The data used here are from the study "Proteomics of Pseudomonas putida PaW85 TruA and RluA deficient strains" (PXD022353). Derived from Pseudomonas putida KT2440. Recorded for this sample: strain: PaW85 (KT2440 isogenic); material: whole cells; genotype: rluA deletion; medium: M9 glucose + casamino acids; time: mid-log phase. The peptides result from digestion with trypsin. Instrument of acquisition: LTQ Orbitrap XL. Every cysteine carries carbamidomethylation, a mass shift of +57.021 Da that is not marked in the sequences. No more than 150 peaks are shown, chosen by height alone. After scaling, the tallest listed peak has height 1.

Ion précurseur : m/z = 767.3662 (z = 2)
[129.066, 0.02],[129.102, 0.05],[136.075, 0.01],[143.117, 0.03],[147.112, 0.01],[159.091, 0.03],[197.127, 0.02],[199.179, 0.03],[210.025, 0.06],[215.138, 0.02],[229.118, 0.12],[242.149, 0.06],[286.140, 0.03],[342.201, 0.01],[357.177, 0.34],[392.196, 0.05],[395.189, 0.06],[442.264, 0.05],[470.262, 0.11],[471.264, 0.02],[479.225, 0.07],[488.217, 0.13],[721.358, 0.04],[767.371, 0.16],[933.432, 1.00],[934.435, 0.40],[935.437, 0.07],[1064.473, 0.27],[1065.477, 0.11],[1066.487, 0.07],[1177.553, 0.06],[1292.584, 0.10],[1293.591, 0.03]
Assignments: 129.066 b2 | 129.102 y1-H2O | 147.112 y1 | 229.118 internal-ID | 242.149 b3 | 342.201 internal-IDL | 357.177 b4 | 392.196 y4 | 442.264 a5 | 470.262 b5 | 471.264 b5 isotope | 479.225 y5 | 721.358 y7 | 767.371 p 2+ | 933.432 y9 | 934.435 y9 isotope | 935.437 y9 2nd isotope | 1064.473 y10 | 1065.477 y10 isotope | 1066.487 y10 2nd isotope | 1177.553 y11 | 1292.584 y12 | 1293.591 y12 isotope
Proposed sequence: GAIDLMPDELSGGMK
Chance of being right: 99%
Mods: none; Error: -2.4 ppm; Share of listed intensity explained: 88%; Backbone bonds with an ion: 9 of 14; Protein: Intermembrane phospholipid transport system ATP-binding protein MlaF (mlaF, Q88P94); Taxon: Pseudomonas putida; Measured neutral mass: 1532.718 Da